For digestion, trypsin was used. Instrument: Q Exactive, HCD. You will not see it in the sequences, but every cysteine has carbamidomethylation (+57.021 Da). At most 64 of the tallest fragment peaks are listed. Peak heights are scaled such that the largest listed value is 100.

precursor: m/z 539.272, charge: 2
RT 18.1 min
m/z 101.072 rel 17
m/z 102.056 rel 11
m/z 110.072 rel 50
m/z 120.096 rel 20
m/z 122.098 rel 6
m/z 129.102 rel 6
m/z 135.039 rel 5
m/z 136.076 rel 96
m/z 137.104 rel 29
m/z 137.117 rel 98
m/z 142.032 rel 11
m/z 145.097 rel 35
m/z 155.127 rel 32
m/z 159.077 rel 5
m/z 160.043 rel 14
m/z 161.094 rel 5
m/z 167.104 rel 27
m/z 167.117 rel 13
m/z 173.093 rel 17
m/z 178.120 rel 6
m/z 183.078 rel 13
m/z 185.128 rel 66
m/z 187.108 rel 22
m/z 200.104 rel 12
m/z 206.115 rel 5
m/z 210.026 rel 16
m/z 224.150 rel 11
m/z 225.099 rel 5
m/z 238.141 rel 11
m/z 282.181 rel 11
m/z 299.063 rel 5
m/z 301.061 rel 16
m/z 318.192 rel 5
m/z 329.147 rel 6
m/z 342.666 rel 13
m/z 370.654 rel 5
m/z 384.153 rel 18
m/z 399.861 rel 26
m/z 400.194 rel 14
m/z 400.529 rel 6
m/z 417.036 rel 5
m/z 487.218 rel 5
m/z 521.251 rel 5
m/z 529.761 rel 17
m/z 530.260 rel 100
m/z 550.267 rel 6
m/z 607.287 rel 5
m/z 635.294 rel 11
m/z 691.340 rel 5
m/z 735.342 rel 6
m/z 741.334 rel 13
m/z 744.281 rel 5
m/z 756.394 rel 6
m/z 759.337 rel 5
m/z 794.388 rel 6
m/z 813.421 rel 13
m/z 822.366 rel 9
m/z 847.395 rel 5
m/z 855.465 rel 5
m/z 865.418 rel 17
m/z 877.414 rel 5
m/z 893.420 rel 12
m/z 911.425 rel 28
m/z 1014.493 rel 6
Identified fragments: 101.072: Q immonium | 136.076: Y immonium | 167.117: y(1)-H2O | 185.128: y(1) | 384.153: int GYY | 530.260: prec-H2O++ | 550.267: b(4) | 607.287: b(5) | 691.340: y(6) | 735.342: b(6) | 794.388: a(7) | 822.366: b(7) | 865.418: a(8) | 893.420: b(8) | 911.425: y(8)
Candidate sequences:
* R(+10)GYYGQSAR(+10) (confidence 99%)
Modifications: a heavy SILAC label on R1 and a heavy SILAC label on R9
Theoretical neutral mass: 1076.5266 Da
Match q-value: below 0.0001
Source protein: Tight junction protein 2 (TJP2, Q9UDY2)
Position in protein: 1176-1184
Residues the ladder does not order: G2-Y3